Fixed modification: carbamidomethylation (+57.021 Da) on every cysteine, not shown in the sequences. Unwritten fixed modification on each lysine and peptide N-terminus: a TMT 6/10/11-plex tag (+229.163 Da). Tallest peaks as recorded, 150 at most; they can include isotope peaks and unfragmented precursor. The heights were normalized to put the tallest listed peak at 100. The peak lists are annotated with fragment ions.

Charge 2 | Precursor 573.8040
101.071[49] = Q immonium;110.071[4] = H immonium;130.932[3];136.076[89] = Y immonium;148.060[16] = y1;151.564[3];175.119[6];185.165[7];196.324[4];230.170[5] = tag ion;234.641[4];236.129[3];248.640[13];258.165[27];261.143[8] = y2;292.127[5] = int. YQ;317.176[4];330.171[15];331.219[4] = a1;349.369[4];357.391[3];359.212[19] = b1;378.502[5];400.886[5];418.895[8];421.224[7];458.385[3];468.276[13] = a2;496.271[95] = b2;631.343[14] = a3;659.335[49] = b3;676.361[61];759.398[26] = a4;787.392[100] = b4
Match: EHYQVLE, probability 0.98
Mods: only the fixed ones; Molecular formula: C49[13C]4H80N11[15N]O16; Bond coverage: 6 of 6; Source protein: Kinectin (KTN1, Q86UP2); Organism: Homo sapiens; Order not fixed by the main ion series: none

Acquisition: Material from Homo sapiens was analysed. Sample conditions: strain: HepaRG. enzyme=trypsin.